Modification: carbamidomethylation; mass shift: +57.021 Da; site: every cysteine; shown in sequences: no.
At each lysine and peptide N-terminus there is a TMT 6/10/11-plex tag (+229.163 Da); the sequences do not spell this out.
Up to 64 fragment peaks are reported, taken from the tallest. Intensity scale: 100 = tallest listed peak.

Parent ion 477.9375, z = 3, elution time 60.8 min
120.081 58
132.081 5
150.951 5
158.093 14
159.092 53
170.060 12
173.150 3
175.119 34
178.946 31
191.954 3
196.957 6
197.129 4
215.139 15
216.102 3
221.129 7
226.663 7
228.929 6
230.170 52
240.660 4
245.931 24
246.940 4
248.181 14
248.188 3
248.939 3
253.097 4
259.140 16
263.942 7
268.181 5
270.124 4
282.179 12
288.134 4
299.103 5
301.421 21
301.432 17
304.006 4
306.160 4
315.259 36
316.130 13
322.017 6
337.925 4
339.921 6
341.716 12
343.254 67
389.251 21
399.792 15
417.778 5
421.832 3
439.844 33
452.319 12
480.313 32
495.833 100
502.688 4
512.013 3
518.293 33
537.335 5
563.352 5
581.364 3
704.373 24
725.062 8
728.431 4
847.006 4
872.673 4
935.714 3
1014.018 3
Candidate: IHTFWEITR, 99%
Mods: only the fixed ones | Cleavages seen: 7 of 8 | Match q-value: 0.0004 | Measured neutral mass: 1430.791 Da | Residues whose order the peaks leave open: I7-T8
Interpreted peaks: {"120.081": "F immonium", "158.093": "y1-NH3", "159.092": "W immonium", "175.119": "y1", "197.129": "int IT-H2O", "215.139": "int IT", "230.170": "tag ion", "240.660": "b2++", "259.140": "y2-NH3", "282.179": "b3-H2O++", "288.134": "int WE-CO", "315.259": "a1", "316.130": "int WE", "343.254": "b1", "389.251": "y3", "452.319": "a2", "480.313": "b2", "518.293": "y4", "563.352": "b3-H2O", "581.364": "b3", "704.373": "y5", "728.431": "b4"}

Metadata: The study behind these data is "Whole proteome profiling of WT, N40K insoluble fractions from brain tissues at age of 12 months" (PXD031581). Sample species: Mus musculus. Sample conditions: run type: fraction series; material: hippocampus; time: 12 months of age; extract: RIPA-insoluble fraction (8 M urea, 2% SDS); tmt mix: wild type and N40K transgenic; fraction: 34. Digestion protease: trypsin. MS instrument: Q Exactive HF | fragmentation: HCD.